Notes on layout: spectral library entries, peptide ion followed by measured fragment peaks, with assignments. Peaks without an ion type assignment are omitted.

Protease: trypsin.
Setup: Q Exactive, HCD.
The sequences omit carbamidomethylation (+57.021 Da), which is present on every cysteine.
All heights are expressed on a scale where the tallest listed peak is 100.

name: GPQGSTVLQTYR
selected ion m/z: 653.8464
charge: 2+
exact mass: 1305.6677
101.072 [79] imm. Q
127.087 [60] a2
136.076 [62] imm. Y
155.082 [45] b2
175.120 [44] y1
273.122 [13] int QGS
283.143 [15] b3
439.232 [22] y3
567.295 [18] y4
625.330 [13] y11^2
645.331 [14] p-NH3^2
680.375 [36] y5
779.449 [27] y6
880.492 [28] y7
967.528 [29] y8
1024.546 [100] y9
1135.576 [20] y10-NH3
1152.603 [34] y10
How sure: 99%

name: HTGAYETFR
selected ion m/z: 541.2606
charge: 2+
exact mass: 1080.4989
102.056 [10] imm. E
110.072 [100] imm. H
112.087 [4] imm. R-NH3
120.081 [10] imm. F
136.076 [17] imm. Y
158.093 [4] y1-NH3
175.119 [23] y1
211.119 [5] a2
239.115 [19] b2
423.235 [13] y3
532.253 [25] p-H2O^2
715.344 [3] y5
843.401 [21] y7
944.450 [18] y8
How sure: 98%

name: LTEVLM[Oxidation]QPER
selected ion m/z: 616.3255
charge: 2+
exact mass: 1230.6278
101.072 [48] imm. Q
102.056 [45] imm. E
175.119 [85] y1
187.145 [100] a2
197.129 [95] b2-H2O
215.140 [87] b2
326.172 [72] b3-H2O
344.184 [30] b3
401.216 [66] y3
529.275 [40] y4
612.314 [30] y5-CH4SO
676.307 [76] y5
725.400 [49] y6-CH4SO
789.394 [95] y6
824.464 [35] y7-CH4SO
888.462 [66] y7
953.508 [49] y8-CH4SO
1017.507 [70] y8
1118.542 [23] y9
How sure: 99%

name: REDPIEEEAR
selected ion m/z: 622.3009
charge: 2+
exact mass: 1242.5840
102.055 [8] imm. E
112.087 [7] imm. R-NH3
157.108 [6] y1-H2O
158.093 [7] y1-NH3
175.119 [29] y1
246.156 [44] y2
375.199 [8] y3
384.152 [11] b3-NH3
401.179 [100] b3
504.244 [7] y4
613.790 [29] p-NH3^2
843.423 [75] y7
970.444 [6] a8
998.450 [21] b8
How sure: 99%